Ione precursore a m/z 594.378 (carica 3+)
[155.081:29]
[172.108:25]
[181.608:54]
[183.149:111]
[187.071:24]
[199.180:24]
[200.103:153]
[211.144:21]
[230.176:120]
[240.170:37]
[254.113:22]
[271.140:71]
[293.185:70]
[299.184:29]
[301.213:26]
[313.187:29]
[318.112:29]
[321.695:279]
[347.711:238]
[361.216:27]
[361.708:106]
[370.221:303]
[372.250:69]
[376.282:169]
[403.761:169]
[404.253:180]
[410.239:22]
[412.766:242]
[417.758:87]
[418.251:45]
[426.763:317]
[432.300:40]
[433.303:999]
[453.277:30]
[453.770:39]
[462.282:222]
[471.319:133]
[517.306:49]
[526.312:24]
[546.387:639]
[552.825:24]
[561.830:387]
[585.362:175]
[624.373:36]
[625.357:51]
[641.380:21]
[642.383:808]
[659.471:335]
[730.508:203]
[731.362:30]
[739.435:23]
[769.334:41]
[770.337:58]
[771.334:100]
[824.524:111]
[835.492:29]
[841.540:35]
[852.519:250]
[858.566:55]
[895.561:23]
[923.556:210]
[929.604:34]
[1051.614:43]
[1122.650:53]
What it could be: {"(+229.16)-AAVNGPIAQALIGK(+229.16)": "firm, 99%"}
PTMs: a TMT 6/10/11-plex tag on the N-terminus and a TMT 6/10/11-plex tag on K14; Calculated mass: 1780.0976 Da; Explained intensity: 58%; Bonds covered: 13 of 13; Protein: Enolase (eno, P0A6Q1); Position in protein: 69-82; Taxon: Escherichia coli; Cleavage: one end was not made by the enzyme; Residues the ladder does not order: none
Peaks accounted for: internal-GP (155.08), internal-AQ-CO (172.11), internal-PI-CO (183.15), internal-AQ (200.10), internal-PI (211.14), internal-VNG (271.14), b1 (301.21), b2 (372.25), y1 (376.28), y2 (433.30), b3 (471.32), y3 (546.39), b4 (585.36), b5-H2O (624.37), b5-NH3 (625.36), b5 (642.38), y4 (659.47), y5 (730.51), b6 (739.44), a7 (824.52), b7-NH3 (835.49), y6-NH3 (841.54), b7 (852.52), y6 (858.57), a8 (895.56), b8 (923.56), y7 (929.60), b9 (1051.61), b10 (1122.65)

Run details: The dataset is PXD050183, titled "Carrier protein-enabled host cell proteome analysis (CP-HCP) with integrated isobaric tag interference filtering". The sample derives from Escherichia coli. Enzyme used for proteolysis: trypsin. Run on Orbitrap Fusion, fragmented with HCD.